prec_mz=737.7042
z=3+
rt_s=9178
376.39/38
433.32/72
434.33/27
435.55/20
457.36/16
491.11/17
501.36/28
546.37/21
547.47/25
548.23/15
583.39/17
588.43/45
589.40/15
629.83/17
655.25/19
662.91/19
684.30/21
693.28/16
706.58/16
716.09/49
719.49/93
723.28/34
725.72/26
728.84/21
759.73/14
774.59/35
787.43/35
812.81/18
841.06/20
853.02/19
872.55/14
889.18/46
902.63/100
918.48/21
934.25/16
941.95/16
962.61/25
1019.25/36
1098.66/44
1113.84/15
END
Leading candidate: [TMT6plex]-DEGANAFFK[Succinyl]GAWSNVLR - probable, 85%; alternatively another sequence or form - unlikely, 15%
Formula: C97[13C]4H148N25[15N]O30
Cleavages seen: 10 of 16
Protein: ADP/ATP translocase 1 (Slc25a4, P48962)
Protein positions: 264-280
Species: Mus musculus
Precursor neutral mass: 2210.091 Da
Peak assignments: 501.36 y4+, 588.43 y5+, 774.59 y6+, 902.63 y8+, 841.06 y14++, 934.25 y16++, 787.43 b6+, 655.25 b9++, 684.30 b10++, 719.49 b11++, 812.81 b12++, 962.61 b15++, 1019.25 b16++, 589.40 y5+ isotope

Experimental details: Source species: Mus musculus. Recorded for this sample: strain: Diversity Outbred; material: heart; mixed in run: 10 mice of ages 6, 12 and 18 months, both sexes. The digest was prepared with trypsin. How were the spectra acquired? On Orbitrap Fusion, using CID. Fragment tolerance: 0.5 m/z.